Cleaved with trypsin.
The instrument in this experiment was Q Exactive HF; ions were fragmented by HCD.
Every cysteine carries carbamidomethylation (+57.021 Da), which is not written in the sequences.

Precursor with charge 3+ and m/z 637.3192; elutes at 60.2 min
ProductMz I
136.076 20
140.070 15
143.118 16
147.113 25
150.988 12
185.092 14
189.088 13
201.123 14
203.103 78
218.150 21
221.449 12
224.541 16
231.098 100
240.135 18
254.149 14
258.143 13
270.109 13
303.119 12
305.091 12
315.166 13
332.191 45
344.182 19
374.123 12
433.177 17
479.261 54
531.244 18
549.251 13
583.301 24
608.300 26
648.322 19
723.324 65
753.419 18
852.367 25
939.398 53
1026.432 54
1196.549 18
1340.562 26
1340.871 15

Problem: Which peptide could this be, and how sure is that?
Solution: TEIASVLGLSSEDEFNAK, 0.99

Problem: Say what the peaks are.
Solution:
231.098,b2
203.103,a2
723.324,y6
1026.432,y9
479.261,y4
939.398,y8
332.191,y3
608.300,y5
852.367,y7
147.113,y1
583.301,b6-H2O
218.150,y2
344.182,b3
240.135,y4++
753.419,b8-H2O
1196.549,y11
201.123,y2-NH3
315.166,y3-NH3
258.143,int(ASV)

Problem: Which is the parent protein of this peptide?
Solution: Galactokinase (SMACR_03772, A0A8S8ZGU7), residues 353 to 370.

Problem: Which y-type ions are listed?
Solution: y1, y2, y3, y4, y5, y6, y7, y8, y9 and y11.

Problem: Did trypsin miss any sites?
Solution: It has none.

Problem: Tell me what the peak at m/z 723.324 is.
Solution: The peak at m/z 723.324 belongs to y6, i.e. the last 6 residues (DEFNAK), charge 1+.